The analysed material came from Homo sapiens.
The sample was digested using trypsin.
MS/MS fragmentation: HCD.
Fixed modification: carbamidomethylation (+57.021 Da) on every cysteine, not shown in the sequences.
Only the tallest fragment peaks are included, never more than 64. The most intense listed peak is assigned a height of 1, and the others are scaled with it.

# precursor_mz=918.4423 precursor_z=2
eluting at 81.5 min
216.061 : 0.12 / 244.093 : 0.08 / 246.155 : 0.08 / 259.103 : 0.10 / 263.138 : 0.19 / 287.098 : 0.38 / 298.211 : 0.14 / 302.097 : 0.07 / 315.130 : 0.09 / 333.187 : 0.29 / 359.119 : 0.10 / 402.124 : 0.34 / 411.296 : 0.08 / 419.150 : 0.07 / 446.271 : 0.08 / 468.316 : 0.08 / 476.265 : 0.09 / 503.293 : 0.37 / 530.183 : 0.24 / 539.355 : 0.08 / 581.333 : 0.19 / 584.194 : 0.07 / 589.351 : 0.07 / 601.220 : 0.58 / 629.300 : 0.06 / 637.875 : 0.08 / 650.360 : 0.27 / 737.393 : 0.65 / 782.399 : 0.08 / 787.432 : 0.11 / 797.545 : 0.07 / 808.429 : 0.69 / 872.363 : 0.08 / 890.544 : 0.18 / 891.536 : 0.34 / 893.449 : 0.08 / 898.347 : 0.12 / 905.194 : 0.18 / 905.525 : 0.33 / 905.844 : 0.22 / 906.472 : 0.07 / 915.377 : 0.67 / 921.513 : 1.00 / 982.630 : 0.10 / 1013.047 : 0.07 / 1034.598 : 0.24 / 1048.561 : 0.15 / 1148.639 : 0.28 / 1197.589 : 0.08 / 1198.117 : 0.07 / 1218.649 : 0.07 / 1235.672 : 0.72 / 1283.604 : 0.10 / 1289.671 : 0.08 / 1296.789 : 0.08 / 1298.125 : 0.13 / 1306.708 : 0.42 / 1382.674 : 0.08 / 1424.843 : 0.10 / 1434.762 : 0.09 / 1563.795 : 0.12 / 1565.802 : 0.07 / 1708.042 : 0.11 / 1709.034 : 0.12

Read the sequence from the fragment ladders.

The precursor ion at m/z 918.4423 carries charge 2+, so its neutral mass is 1834.870 Da.

y ladder from the C-terminus, baseline water + proton = 19.018:
y2 246.155: +227.137 = a mass that would fit A + R, or L/I + N, or Q + V
y3 333.187: +87.032 = S
y4 446.271: +113.084 = L/I
y5 503.293: +57.022 = G
y6 650.360: +147.067 = F
y7 737.393: +87.033 = S
y8 808.429: +71.036 = A
y9 921.513: +113.084 = L/I
y10 1034.598: +113.085 = L/I
y11 1148.639: +114.041 = N
y12 1235.672: +87.033 = S
y13 1306.708: +71.036 = A
y14 1434.762: +128.054 = Q
Taking the last y ion from MH+ leaves 401.12 = residues not identified by this step

From the N-terminus, the b series, with one proton (1.007) as its origin:
b 216.061: +215.054 = residues not identified by this step
b 287.098: +71.037 = A
b 402.124: +115.026 = D
b 530.183: +128.059 = Q
b 601.220: +71.037 = A
b 915.377: +314.157 = a mass that would fit K + W, or Q + W

Together the steps give [215.054 Da]ADQASNLLASFGLS[227.137 Da], with each open stretch written as its mass. L stands for leucine or isoleucine, which have the same mass.

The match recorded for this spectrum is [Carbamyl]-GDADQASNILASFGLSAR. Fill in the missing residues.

[Carbamyl]-GD weighs 215.054, for the gap of 215.054.
AR weighs 227.138, for the gap of 227.137.
The peptide's calculated mass is 1834.881 Da.

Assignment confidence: very strong, 99%
Assignments: 921.513 y9+ | 1235.672 y12+ | 808.429 y8+ | 915.377 b9+ | 737.393 y7+ | 601.220 b6+ | 1306.708 y13+ | 287.098 b3+ | 503.293 y5+ | 402.124 b4+ | 333.187 y3+ | 1148.639 y11+ | 650.360 y6+ | 1034.598 y10+ | 530.183 b5+ | 298.211 ILA internal | 898.347 b9-NH3+ | 216.061 b2+ | 259.103 a3+ | 1434.762 y14+ | 315.130 ADQ internal | 1289.671 y13-NH3+ | 246.155 y2+ | 244.093 DQ internal | 446.271 y4+ | 584.194 b6-NH3+ | 302.097 DAD internal | 1218.649 y12-NH3+